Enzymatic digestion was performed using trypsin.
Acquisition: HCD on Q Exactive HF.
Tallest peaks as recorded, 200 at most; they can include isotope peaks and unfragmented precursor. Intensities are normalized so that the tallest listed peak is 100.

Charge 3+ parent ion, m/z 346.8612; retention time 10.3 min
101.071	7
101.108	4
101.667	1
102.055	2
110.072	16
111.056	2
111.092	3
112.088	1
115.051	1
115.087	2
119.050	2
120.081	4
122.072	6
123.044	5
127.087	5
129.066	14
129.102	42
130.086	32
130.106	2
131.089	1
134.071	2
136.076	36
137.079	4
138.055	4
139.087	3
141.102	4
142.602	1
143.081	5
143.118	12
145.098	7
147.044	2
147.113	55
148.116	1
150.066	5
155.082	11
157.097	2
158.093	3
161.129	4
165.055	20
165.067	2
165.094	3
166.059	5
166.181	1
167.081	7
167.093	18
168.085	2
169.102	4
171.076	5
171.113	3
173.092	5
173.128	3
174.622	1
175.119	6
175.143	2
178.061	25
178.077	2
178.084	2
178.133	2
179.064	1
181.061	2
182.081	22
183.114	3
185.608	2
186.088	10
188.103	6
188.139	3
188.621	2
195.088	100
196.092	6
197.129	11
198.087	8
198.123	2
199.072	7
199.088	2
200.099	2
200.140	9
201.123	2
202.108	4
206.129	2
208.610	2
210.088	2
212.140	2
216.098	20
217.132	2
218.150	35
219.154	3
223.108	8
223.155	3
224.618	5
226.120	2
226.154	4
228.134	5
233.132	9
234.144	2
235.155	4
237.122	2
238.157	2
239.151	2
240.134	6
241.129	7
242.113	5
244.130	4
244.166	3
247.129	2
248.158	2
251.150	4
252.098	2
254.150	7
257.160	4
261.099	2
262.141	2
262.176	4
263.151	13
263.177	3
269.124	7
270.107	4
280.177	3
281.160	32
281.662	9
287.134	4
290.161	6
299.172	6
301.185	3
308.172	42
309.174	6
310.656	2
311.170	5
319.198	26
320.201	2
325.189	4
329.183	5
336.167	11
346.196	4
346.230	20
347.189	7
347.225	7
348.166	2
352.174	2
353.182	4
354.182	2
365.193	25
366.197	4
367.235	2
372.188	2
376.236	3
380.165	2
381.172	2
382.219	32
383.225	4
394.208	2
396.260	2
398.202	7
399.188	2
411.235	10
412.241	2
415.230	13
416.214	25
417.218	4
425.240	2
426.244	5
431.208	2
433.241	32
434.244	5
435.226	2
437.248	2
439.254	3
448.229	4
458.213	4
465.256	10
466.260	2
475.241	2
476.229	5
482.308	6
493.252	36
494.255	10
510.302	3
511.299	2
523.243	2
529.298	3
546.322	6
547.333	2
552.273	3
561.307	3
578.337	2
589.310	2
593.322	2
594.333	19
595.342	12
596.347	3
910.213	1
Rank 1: GHLGQINTAK (confidence 0.99)
Calculated monoisotopic mass: 1037.5618 Da
Mass error: -0.0 ppm
Intensity explained: 53%
Neutral mass: 1037.562 Da
Fragment assignments:
195.09  b2
147.11  y1
129.10  y1-H2O
308.17  b3
493.25  b5
218.15  y2
433.24  y4
130.09  y1-NH3
319.20  y3
416.21  y4-NH3
365.19  b4
216.10  internal-NT
167.09  a2
110.07  immonium H
415.23  y4-H2O
143.12  internal-LG-CO
155.08  internal-TA-H2O
465.26  a5
186.09  internal-GQ
494.26  b5 isotope
200.14  y2-H2O
198.09  internal-NT-H2O
145.10  internal-TA-CO
269.12  internal-NTA-H2O
101.07  immonium Q
290.16  b3-H2O
196.09  b2 isotope
188.10  internal-NT-CO
309.17  b3 isotope
299.17  internal-LGQ
546.32  y5
329.18  y6-NH3^2+
434.24  y4 isotope
476.23  b5-NH3
228.13  internal-IN
173.09  internal-TA
417.22  y4-NH3 isotope
366.20  b4 isotope
287.13  internal-NTA
101.11  immonium K
251.15  internal-HL
301.19  y3-H2O
529.30  y5-NH3
280.18  a3
223.16  internal-HL-CO
219.15  y2 isotope
158.09  internal-GQ-CO
171.11  internal-LG
130.11  y1-H2O isotope
475.24  b5-H2O
320.20  y3 isotope
589.31  b6-NH3
247.13  b5^2+
208.61  y4-NH3^2+
466.26  a5 isotope
201.12  y2-NH3
199.09  internal-NT-H2O isotope
131.09  y1-NH3 isotope
148.12  y1 isotope